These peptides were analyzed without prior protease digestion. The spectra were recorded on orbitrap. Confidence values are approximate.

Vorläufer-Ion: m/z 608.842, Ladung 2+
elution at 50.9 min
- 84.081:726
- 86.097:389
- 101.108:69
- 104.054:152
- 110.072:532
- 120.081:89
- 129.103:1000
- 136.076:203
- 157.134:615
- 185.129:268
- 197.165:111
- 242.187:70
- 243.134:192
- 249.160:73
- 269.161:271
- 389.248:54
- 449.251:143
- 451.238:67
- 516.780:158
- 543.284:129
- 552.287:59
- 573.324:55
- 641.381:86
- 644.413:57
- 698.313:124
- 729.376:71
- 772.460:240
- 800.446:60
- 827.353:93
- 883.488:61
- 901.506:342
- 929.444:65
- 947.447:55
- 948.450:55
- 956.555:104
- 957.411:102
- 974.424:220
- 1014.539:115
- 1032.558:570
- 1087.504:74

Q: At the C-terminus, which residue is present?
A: Leucine or isoleucine, i.e. L/I.

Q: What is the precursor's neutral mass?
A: 1215.669 Da, obtained as 2 × (m/z − 1.00728).

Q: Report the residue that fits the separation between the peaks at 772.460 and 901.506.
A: That is a gap of 129.046, so it matches glutamate (E) (residue mass 129.043).

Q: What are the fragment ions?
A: 644.413: y5, 772.460: y6, 901.506: y7, 1032.558: y8, 516.780: y8++, 573.324: y9++, 185.129: b2, 729.376: b6, 543.284: b9++, 243.134: y2-H2O, 883.488: y7-H2O, 1014.539: y8-H2O, 157.134: a2, 84.081: imm K-NH3, 86.097: imm L/I, 101.108: imm K, 104.054: imm M

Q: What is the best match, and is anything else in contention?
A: ALMEQRVKEL (prob. 99%)
Likely also present: KLFEGENEHL [z=2] - 242.187: b2, 269.161: y2, 698.313: y6, 827.353: y7, 947.447: b8, 974.424: y8, 1087.504: y9